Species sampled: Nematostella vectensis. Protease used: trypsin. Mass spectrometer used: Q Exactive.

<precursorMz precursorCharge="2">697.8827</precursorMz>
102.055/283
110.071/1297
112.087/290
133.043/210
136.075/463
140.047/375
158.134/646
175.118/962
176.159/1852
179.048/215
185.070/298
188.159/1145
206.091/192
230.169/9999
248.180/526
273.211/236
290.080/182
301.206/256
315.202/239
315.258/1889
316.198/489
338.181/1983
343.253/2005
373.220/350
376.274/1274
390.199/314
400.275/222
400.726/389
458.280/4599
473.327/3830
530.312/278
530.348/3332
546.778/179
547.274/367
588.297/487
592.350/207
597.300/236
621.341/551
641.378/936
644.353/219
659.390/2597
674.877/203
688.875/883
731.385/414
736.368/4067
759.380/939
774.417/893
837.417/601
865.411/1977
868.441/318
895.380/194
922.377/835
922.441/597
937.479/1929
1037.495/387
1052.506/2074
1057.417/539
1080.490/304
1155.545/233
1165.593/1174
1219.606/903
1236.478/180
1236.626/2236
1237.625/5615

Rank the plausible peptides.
{"[TMT6plex]-IDYDEGPK[TMT6plex]": "secure, 99%"}

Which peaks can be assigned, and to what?
102.055 imm(E), 136.075 imm(Y), 230.169 tag ion, 315.258 a1, 343.253 b1, 376.274 y1, 458.280 b2, 473.327 y2, 530.348 y3, 621.341 b3, 641.378 y4-18, 659.390 y4, 688.875 precursor-18^2, 736.368 b4, 774.417 y5, 837.417 a5, 865.411 b5, 937.479 y6, 1052.506 y7

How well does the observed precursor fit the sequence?
The calculated m/z is 697.8820, so the error is +1.0 ppm.